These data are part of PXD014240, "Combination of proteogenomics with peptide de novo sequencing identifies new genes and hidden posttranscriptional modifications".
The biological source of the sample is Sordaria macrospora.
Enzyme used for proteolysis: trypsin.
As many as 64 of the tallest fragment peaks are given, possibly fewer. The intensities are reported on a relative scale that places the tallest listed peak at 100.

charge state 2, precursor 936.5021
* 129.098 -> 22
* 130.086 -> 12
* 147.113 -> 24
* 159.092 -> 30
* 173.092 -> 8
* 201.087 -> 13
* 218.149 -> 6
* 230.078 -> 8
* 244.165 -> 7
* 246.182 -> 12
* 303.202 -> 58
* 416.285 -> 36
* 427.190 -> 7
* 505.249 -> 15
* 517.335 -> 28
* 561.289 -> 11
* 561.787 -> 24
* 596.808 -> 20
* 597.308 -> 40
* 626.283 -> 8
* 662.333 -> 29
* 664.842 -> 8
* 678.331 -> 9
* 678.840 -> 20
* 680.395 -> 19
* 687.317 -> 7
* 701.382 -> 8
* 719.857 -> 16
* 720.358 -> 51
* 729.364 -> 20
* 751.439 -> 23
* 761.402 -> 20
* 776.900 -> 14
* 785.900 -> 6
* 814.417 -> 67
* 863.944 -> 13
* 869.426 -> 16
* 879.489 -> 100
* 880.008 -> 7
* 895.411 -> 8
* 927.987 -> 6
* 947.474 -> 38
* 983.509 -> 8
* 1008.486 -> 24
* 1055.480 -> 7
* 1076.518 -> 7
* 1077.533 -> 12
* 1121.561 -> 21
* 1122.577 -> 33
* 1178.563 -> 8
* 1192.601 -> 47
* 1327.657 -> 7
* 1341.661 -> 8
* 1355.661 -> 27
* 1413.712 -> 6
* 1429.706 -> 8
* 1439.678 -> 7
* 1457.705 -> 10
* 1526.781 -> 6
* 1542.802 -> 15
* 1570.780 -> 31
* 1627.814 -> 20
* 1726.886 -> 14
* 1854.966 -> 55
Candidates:
1. DGQTREHALLAYTLGVK [0.99]
Modified residues: none
Formula: C82H134N24O26
Precursor error: -0.2 ppm
Backbone bonds with an ion: 10 of 16
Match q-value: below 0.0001
Protein match: Elongation factor 1-alpha (TEF, Q09069)
Organism: Sordaria macrospora
Order taken from the database: D1-E6, H7-A8
Annotated peaks:
303.202 y3
720.358 b13-NH3²⁺
1192.601 b11
416.285 y4
517.335 y5
1355.661 b12
1008.486 b9
147.113 y1
751.439 y7
1121.561 b10
596.808 b11²⁺
680.395 y6
719.857 b13-H2O²⁺
776.900 b14-NH3²⁺
246.182 y2
130.086 y1-NH3
561.289 b10²⁺
678.331 b12²⁺
895.411 b8
687.317 b6
1439.678 b13-NH3
927.987 precursor-NH3²⁺